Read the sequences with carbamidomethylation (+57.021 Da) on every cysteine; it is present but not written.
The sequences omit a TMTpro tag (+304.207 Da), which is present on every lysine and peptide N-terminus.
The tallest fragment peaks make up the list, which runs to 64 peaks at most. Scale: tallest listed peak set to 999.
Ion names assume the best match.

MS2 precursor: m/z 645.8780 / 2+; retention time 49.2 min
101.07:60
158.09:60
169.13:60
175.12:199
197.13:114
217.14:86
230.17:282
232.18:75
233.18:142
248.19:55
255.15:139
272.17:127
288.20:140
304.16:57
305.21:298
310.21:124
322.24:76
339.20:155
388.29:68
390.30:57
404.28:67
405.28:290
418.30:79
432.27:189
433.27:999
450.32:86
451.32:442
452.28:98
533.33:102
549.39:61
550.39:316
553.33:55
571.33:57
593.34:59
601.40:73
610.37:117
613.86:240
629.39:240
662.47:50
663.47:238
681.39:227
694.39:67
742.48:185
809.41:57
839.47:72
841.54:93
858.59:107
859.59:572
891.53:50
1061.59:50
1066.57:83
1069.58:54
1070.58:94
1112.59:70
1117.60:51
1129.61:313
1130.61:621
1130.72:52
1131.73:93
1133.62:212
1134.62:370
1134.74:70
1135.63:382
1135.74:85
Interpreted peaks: 175.12 is y_1 +R | 272.17 is y_2 +P | 610.37 is y_5 +PLQ | 839.47 is y_7 +TQ | 452.28 is b_1 +F | 553.33 is b_2 +T | 681.39 is b_3 +Q | 891.53 is b_5 +PL | 158.09 is y_1-NH3 | 255.15 is y_2-NH3 | 593.34 is y_5-NH3 | 101.07 is imm Q | 305.21 is cleaved tag
Hits:
1. FTQPLQPR (prob. 0.90)
Modifications: only the fixed ones | Calculated monoisotopic mass: 1289.7417 Da | Share of listed intensity explained: 15% | Protein: Discoidin, CUB and LCCL domain-containing protein 2 (DCBLD2, Q96PD2) | Position in protein: 489-496 | Taxon: Homo sapiens | Order taken from the database: P4-L5

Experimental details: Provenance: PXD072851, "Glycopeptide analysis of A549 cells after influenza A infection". The sample: organism: Homo sapiens; influenza A virus; strain: A549; material: cells; fraction: F14. Proteins were proteolysed with trypsin. The data were collected using HCD fragmentation.